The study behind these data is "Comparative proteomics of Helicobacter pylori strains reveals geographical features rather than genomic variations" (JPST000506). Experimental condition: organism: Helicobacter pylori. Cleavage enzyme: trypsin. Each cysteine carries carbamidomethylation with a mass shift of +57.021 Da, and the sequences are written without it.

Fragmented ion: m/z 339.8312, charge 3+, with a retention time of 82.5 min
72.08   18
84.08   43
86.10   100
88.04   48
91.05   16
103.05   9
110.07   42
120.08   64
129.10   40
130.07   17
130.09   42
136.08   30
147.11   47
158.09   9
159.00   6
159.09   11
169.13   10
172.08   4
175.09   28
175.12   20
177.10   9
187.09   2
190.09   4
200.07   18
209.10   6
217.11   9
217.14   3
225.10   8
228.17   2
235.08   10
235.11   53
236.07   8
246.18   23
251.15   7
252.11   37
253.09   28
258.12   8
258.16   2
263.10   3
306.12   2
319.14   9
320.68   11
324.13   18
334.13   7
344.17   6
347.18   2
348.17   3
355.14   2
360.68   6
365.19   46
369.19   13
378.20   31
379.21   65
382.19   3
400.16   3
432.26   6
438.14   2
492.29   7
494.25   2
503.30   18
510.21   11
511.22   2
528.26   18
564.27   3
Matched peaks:
147.11,y1 +K
246.18,y2 +V
432.26,y3 +W
503.30,y4 +A
320.68,y5(2+) +H
378.20,y6(2+) +D
263.10,b2 +DF
129.10,y1-18
130.09,y1-17
228.17,y2-18
369.19,y6-18(2+)
88.04,a1
235.11,a2
324.13,internal-DHA
400.16,internal-FDH
494.25,internal-HAWV
510.21,internal-DHAW
72.08,immonium V
84.08,immonium K-17
110.07,immonium H
120.08,immonium F
159.09,immonium W
Possible peptides: {"DFDHAWVK": 0.99}
Modified residues: none
Error: +0.2 ppm
Cleavages seen: 6 of 7
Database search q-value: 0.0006
Residues whose order the peaks leave open: D1-F2